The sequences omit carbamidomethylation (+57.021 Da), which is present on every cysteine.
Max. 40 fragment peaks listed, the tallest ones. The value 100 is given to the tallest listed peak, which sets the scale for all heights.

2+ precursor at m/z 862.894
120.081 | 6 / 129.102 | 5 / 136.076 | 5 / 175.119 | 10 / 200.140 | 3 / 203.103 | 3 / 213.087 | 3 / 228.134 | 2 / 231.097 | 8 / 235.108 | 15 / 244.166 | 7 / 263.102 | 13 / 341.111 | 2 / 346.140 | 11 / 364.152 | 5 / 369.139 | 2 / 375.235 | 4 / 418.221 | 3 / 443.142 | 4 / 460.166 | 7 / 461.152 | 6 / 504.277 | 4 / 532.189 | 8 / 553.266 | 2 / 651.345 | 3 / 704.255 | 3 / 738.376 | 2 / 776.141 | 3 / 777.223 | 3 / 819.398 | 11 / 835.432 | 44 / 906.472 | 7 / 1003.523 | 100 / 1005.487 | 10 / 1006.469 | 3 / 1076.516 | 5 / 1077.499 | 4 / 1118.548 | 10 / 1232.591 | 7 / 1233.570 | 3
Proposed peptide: DFTENDPAPSFETVR (very strong)
Modified residues: none
Formula: C75H109N19O28
Share of listed intensity explained: 75%
Bonds covered: 12 of 14
Taxon: Trypanosoma brucei
Neutral mass: 1723.773 Da
Stretches of unproven order: D1-F2, T13-V14
Labelled peaks: 120.081 = F immonium | 175.119 = y1 | 203.103 = int(TE-CO) | 213.087 = int(DP) | 231.097 = int(TE) | 235.108 = a2 | 263.102 = b2 | 346.140 = b3-H2O | 364.152 = b3 | 375.235 = y3 | 418.221 = y7²⁺ | 460.166 = int(TEND) | 504.277 = y4 | 651.345 = y5 | 704.255 = b6-H2O | 738.376 = y6 | 835.432 = y7 | 906.472 = y8 | 1003.523 = y9 | 1118.548 = y10 | 1232.591 = y11

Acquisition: This sample is of Trypanosoma brucei origin. Conditions of this sample: material: cells; time: bloodstream form. enzyme=trypsin. The instrument in this experiment was Q Exactive. Charge deconvolution was applied to those fragments whose charge was readable.